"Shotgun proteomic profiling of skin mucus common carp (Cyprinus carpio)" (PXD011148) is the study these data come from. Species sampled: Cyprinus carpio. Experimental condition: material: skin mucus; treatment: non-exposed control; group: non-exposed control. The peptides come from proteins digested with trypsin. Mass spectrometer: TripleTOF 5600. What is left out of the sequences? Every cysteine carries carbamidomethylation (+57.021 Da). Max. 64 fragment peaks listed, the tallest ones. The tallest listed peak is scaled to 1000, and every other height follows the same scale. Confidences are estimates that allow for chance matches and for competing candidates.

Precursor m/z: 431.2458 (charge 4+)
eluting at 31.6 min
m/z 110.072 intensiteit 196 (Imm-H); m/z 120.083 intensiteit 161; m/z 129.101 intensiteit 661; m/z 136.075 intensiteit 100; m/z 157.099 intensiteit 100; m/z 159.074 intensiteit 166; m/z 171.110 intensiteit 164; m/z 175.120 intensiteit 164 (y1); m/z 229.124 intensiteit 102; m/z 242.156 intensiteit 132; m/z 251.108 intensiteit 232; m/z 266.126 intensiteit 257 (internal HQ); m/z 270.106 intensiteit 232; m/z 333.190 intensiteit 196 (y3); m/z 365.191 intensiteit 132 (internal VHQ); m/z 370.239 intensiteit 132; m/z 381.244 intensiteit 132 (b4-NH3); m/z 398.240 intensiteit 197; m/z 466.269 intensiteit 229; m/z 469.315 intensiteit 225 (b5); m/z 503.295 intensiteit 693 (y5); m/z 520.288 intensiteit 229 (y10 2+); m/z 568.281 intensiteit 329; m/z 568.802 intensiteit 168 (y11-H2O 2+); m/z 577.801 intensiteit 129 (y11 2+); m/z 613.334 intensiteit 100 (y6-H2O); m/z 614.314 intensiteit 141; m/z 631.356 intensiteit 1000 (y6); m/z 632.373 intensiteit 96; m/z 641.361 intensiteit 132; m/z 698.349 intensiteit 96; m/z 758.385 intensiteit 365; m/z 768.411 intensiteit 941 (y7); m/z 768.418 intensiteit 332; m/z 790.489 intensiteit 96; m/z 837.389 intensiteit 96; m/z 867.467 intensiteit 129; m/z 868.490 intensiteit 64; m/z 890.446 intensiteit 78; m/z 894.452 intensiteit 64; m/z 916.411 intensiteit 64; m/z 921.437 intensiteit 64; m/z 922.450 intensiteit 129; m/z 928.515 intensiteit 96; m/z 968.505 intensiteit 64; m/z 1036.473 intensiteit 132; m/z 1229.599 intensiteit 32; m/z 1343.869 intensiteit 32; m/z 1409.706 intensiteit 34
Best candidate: VKLGAVDATVHQGLASR (0.99)
Mods: none | Elemental formula: C74H128N24O23 | Precursor error: -2.5 ppm | Explained intensity: 46% | Cleavages seen: 8 of 16 | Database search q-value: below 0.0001 | Order not fixed by the main ion series: V1-A5, A8-V10, G13-L14, A15-S16